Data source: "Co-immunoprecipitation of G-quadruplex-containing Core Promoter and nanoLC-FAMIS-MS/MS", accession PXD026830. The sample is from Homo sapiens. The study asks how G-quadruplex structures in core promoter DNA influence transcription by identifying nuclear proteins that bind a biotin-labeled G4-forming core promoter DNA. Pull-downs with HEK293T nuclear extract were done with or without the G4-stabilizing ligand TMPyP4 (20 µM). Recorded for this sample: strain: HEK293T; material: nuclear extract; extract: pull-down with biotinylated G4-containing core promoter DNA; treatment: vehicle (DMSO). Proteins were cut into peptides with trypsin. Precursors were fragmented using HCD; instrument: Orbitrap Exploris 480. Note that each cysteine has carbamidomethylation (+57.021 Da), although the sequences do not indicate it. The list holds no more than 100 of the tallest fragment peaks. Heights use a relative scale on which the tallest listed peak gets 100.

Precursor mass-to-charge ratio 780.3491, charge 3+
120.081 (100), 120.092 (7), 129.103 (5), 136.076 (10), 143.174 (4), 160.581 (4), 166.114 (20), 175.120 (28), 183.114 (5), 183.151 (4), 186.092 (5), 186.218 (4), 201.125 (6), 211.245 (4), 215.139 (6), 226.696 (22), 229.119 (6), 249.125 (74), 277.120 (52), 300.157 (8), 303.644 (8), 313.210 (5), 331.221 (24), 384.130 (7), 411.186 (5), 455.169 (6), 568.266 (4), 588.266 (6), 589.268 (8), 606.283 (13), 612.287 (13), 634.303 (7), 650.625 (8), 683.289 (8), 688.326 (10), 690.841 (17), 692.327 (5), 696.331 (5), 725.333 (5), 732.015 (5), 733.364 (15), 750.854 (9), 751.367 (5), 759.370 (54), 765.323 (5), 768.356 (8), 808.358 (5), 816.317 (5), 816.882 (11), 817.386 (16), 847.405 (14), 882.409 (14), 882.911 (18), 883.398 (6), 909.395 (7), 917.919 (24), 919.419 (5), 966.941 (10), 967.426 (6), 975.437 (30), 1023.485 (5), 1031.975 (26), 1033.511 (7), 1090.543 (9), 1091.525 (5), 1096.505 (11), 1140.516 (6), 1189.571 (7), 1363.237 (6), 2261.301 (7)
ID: FELDAMDHLQSFIADCDRR
ID confidence: 0.90
Next best: nothing close
Modifications: only the fixed ones | Chemical formula: C99H151N29O33S2 | Theoretical neutral mass: 2338.0471 Da | Matched intensity: 68% | Bonds covered: 12 of 18 | Source protein: Putative RNA-binding protein Luc7-like 2 (LUC7L2, Q9Y383) | Residues: 82-100 | Termini: one end was not made by the enzyme | Order not shown by the fragments: Q10-D15, C16-D17
Identified fragments:
mz,ion
120.081,imm. F
249.125,a2
759.370,y12(2+)
277.120,b2
975.437,y16(2+)
175.120,y1
1031.975,y17(2+)
331.221,y2
917.919,y15(2+)
166.114,y2(2+)
882.911,y14(2+) 13C
690.841,y11(2+)
817.386,y13(2+) 13C
882.409,y14(2+)
606.283,y4
1096.505,y18(2+)
816.882,y13(2+)
688.326,y17(3+)
750.854,y12-17(2+)
303.644,y4(2+)
650.625,y16(3+)
300.157,internal LDA
634.303,y10(2+)
201.125,internal LD-28
229.119,internal LD
455.169,internal AMDH
588.266,y4-18
313.210,y2-18